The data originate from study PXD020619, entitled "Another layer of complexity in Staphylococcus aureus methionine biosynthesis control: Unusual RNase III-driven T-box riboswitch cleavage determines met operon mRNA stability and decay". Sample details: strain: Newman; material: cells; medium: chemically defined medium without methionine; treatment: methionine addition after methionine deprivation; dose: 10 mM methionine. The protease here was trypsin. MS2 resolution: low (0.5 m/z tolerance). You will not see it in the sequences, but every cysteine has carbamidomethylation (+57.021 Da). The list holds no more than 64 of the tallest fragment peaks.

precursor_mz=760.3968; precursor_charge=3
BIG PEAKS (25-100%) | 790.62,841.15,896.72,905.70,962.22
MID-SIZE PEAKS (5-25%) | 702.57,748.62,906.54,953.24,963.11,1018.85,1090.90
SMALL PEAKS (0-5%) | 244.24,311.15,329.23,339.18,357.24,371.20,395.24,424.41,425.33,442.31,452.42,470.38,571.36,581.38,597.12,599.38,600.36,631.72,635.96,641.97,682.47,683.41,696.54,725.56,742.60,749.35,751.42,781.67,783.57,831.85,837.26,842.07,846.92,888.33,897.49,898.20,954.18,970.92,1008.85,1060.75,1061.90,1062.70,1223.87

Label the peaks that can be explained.
y6+	696.54
y7+	783.57
y8+	896.72
y14++	790.62
y15++	841.15
y16++	905.70
y17++	962.22
y17+++	641.97
y18++	1018.85
y20++	1090.90
b4+	357.24
b5+	470.38
b6+	599.38
b14++	748.62
y14-H2O++	781.67
y17-H2O++	953.24
y19-H2O+++	702.57
b5-H2O+	452.42
b7-H2O+	682.47
b6+ iso1	600.36
b7-H2O+ iso1	683.41

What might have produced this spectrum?
#1 VGSLIETPATYNHLSAQDNLK[Label:13C(6)15N(2)] (prob. 99%)